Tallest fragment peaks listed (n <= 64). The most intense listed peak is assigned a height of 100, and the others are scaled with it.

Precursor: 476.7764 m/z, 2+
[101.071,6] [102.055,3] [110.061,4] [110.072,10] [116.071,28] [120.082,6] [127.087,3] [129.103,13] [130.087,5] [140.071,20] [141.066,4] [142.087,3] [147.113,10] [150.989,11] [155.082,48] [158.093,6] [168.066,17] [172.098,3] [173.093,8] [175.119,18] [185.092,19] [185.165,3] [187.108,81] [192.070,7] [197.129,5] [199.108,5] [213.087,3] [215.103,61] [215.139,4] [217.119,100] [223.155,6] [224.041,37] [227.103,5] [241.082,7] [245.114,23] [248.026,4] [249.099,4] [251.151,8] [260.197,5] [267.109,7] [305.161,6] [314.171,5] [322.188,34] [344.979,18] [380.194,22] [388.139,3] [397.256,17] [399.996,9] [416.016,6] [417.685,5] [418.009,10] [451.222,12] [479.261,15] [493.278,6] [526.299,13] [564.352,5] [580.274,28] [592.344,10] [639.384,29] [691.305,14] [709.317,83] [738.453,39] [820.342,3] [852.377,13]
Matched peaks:
mz,ion
147.113,y1
260.197,y2
397.256,y3
526.299,y4
639.384,y5
738.453,y6
215.103,b2
314.171,b3
129.103,y1-H2O
130.087,y1-NH3
187.108,a2
380.194,internal-LEH
479.261,internal-VLEH
493.278,internal-LEHI
102.055,immonium E
110.072,immonium H
Putative peptide: AE[Methyl]VLEHIK
Chance of being right: 0.90
Could also be: none close
PTMs: methylation on E2 | Monoisotopic mass: 951.5389 Da | Matched intensity: 33% | Bond coverage: 6 of 7 | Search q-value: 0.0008 | Species: Bacillus subtilis | Precursor neutral mass: 951.538 Da | Order not shown by the fragments: A1-E2

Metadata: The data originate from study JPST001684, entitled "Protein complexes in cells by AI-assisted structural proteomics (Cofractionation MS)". In terms of species, the sample is from Bacillus subtilis subsp. subtilis str. 168. The sample: strain: 168. Protease for the digest: trypsin. Acquired on Q Exactive.